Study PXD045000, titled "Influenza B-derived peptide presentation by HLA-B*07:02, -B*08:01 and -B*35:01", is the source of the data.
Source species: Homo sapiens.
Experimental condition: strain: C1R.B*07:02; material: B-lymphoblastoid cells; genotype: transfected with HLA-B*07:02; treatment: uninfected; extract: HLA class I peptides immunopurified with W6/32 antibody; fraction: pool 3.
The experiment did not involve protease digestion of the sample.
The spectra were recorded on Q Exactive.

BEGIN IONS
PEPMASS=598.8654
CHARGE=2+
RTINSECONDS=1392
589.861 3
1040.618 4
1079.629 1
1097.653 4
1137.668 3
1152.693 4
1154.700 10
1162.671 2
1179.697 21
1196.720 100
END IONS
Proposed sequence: RPRETRVIAV
Conf.: 0.60
Observed mass: 1195.716 Da
Peaks accounted for:
  1040.62 y9
  1079.63 b9
  589.86 prec-H2O(2+)
  1196.72 prec